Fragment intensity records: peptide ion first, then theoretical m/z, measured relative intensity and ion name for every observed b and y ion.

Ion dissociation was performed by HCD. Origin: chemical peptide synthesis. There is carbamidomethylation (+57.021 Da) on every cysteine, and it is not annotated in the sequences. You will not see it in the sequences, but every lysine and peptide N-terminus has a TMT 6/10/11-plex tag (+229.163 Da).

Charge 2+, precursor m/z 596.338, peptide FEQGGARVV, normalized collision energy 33
118.086	4	y1+
217.155	13	y2+
373.256	3	y3+
377.239	22	b1+
444.293	1	y4+
488.264	100	b7++
501.314	2	y5+
506.281	32	b2+
537.798	26	b8++
558.336	12	y6+
634.340	16	b3+
686.394	23	y7+
691.361	7	b4+
748.383	13	b5+
815.437	16	y8+
819.420	10	b6+

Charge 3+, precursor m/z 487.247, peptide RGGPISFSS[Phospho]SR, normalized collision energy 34
175.119	100	y1+
193.639	8	b1++
222.150	7	b2++
250.661	23	b3++
262.151	96	y2+
299.187	29	b4++
355.729	40	b5++
399.245	59	b6++
472.779	69	b7++
516.295	16	b8++
597.367	7	b4+
710.451	7	b5+
797.483	8	b6+

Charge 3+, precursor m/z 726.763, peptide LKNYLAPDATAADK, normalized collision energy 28
350.760	2	b2++
376.276	20	y1+
407.781	3	b3++
489.313	18	b4++
491.303	8	y2+
509.274	20	y8++
544.793	5	y9++
545.855	48	b5++
562.340	18	y3+
581.373	100	b6++
633.377	15	y4+
687.413	30	b8++
722.932	15	b9++
734.425	12	y5+
773.456	12	b10++
805.462	10	y6+
808.974	7	b11++
844.493	3	b12++
902.006	5	b13++
920.489	3	y7+
1017.541	20	y8+
1088.578	5	y9+
1090.703	3	b5+
1161.740	8	b6+

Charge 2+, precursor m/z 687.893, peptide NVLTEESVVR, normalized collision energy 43
175.119	100	y1+
274.187	12	y2+
344.213	95	b1+
373.256	7	y3+
443.282	63	b2+
460.288	45	y4+
556.366	47	b3+
589.330	26	y5+
657.413	27	b4+
718.373	6	y6+
786.456	29	b5+
819.421	14	y7+
915.498	26	b6+
932.505	17	y8+
1002.531	22	b7+
1031.573	10	y9+
1101.599	2	b8+

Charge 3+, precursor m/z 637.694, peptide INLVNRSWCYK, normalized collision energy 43
270.173	3	y2++
343.254	65	b1+
376.276	100	y1+
457.297	85	b2+
470.301	11	b6++
513.817	5	b7++
539.339	54	y2+
570.381	69	b3+
669.450	34	b4+
671.350	5	y8++
699.370	52	y3+
727.892	13	y9++
783.493	18	b5+
784.914	16	y10++
885.449	16	y4+
972.481	16	y5+